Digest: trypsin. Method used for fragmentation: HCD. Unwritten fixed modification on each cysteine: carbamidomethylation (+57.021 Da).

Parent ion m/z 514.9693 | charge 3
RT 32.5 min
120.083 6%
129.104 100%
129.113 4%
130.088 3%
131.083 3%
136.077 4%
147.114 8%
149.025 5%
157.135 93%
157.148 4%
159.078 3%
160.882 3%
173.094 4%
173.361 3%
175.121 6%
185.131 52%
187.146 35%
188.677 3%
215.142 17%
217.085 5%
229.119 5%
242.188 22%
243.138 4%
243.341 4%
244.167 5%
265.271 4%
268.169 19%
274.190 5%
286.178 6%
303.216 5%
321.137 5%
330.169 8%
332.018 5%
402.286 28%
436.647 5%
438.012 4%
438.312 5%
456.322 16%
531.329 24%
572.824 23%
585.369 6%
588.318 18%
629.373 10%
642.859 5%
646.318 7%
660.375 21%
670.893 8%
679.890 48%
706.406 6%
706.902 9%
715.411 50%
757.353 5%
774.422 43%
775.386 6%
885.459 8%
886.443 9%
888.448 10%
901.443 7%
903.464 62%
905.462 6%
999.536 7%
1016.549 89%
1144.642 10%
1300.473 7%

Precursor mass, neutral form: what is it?
M = (m/z − 1.00728) × 3 = 1541.886 Da.

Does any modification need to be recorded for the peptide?
None.

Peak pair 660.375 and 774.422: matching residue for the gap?
The separation is 114.047, consistent with asparagine (N) at residue mass 114.043.

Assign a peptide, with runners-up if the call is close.
LATLKIENEEVRK (99%)

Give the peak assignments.
129.104 = y1-18 | 157.135 = a2 | 1016.549 = y8 | 903.464 = y7 | 185.131 = b2 | 715.411 = y12^2+ | 679.890 = y11^2+ | 774.422 = y6 | 187.146 = internal-TL-28 | 402.286 = y3 | 531.329 = y4 | 572.824 = y9^2+ | 242.188 = internal-LK | 660.375 = y5 | 268.169 = b3-18 | 215.142 = internal-TL | 456.322 = internal-TLKI | 1144.642 = y9 | 629.373 = y10^2+ | 886.443 = y7-17 | 706.902 = y12-17^2+ | 885.459 = y7-18 | 147.114 = y1 | 670.893 = y11-18^2+ | 706.406 = y12-18^2+ | 286.178 = b3 | 303.216 = y2 | 229.119 = internal-EV | 173.094 = internal-AT | 129.113 = imm R | 243.138 = internal-IE | 130.088 = y1-17

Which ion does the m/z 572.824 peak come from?
The identity of the m/z 572.824 peak is y9^2+: the last 9 residues (KIENEEVRK), charge 2+.

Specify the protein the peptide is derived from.
SLIT-ROBO Rho GTPase-activating protein 3 (SRGAP3, O43295), residues 366 to 378.

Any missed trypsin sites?
2; cleavage was missed after K5 and R12.